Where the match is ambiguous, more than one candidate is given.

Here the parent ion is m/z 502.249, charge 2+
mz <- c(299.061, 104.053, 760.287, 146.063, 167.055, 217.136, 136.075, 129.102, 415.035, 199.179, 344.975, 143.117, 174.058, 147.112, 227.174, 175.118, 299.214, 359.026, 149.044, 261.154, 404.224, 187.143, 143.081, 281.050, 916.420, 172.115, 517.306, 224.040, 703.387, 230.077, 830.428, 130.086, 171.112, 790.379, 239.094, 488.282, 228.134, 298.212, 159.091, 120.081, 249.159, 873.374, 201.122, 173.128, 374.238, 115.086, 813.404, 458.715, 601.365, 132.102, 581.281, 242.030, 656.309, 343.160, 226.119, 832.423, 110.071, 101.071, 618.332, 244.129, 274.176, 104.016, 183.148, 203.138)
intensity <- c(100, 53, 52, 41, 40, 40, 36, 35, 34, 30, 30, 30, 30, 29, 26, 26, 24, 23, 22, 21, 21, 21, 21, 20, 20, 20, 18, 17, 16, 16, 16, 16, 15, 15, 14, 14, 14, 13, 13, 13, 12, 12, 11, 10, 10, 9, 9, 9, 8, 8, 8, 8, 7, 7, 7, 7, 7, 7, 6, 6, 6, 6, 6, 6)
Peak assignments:
147.112  y1
261.154  y2
374.238  y3
488.282  y4
601.365  y5
830.428  y7
174.058  b1
129.102  y1-H2O
130.086  y1-NH3
244.129  y2-NH3
813.404  y7-NH3
146.063  a1
343.160  internal DNL
104.053  immonium M
What it could be: {"[Acetyl]-MDNLNLNK": "99%"}
Modifications: acetylation on the N-terminus | Molecular formula: C41H70N12O15S | Monoisotopic mass: 1002.4804 Da | Backbone bonds with an ion: 6 of 7 | Precursor neutral mass: 1002.483 Da

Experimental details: Protein cleavage by trypsin. The measurements were made on Q Exactive HF.